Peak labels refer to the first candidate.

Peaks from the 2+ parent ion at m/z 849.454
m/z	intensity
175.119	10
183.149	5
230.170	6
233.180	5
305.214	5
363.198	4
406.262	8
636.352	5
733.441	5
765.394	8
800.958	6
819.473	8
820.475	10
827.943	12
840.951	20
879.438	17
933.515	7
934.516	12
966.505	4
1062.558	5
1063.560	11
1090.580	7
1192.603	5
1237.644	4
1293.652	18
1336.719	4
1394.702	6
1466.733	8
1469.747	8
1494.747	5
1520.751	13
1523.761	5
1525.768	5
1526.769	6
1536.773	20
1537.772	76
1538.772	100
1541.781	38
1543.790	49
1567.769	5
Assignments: 175.119 = y1 +R; 363.198 = y3 +TS; 819.473 = y7; 933.515 = y8 +N; 1062.558 = y9 +E; 406.262 = b1 +[+304.2071]-T; 636.352 = b3 +TE; 765.394 = b4 +E; 879.438 = b5 +N; 305.214 = tag ion
Peptide call: [+304.2071]-TTEENPIFVTSR
Confidence: 0.99
Formula: C68[13C]7H121N17[15N]2O25 | Calculated monoisotopic mass: 1696.8957 Da | Backbone bonds with an ion: 6 of 11 | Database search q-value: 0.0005 | Protein match: Serine/threonine-protein kinase TBK1 (Tbk1, Q9WUN2) | Organism: Mus musculus | Order taken from the database: T2-E3, P6-V9, T10-S11

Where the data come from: Sample species: Mus musculus. Recorded for this sample: extract: streptavidin-enriched biotinylated proteins; fraction: fraction 4. For digestion, trypsin was used. Fragmentation | HCD.